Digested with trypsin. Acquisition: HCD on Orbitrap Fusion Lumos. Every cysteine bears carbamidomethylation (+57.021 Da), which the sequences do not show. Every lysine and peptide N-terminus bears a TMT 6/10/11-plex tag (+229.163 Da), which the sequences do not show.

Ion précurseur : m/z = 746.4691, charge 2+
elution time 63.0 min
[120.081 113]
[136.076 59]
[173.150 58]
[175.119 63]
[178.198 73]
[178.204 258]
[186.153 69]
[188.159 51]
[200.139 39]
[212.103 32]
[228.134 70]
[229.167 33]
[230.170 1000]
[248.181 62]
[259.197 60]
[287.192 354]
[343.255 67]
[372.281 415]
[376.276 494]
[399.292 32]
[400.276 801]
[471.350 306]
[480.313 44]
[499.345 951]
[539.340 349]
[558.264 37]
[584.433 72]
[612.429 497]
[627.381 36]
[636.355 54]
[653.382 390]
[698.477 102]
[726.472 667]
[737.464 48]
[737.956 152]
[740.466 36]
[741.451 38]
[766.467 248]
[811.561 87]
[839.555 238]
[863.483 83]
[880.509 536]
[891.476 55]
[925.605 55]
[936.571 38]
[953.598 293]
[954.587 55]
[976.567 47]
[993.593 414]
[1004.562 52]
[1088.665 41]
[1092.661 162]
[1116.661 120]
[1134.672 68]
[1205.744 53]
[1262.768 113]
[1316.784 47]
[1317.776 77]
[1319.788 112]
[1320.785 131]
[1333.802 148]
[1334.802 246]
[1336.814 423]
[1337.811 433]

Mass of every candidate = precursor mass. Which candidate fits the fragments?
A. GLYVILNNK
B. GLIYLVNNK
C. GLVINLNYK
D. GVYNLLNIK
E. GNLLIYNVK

Best fit: C
b and y ions matched to peaks: 6 for A, 6 for B, 16 for C, 4 for D and 4 for E.

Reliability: 99%
Explained peaks:
136.076,imm Y
200.139,int. IN-CO
228.134,int. IN
230.170,whole tag
259.197,a1
287.192,b1
372.281,a2
376.276,y1
400.276,b2
471.350,a3
499.345,b3
539.340,y2
584.433,a4
612.429,b4
636.355,y3-NH3
653.382,y3
698.477,a5
726.472,b5
737.464,parent-H2O++
737.956,parent-NH3++
766.467,y4
811.561,a6
839.555,b6
863.483,y5-NH3
880.509,y5
925.605,a7
936.571,b7-NH3
953.598,b7
976.567,y6-NH3
993.593,y6
1088.665,a8
1092.661,y7
1116.661,b8
1205.744,y8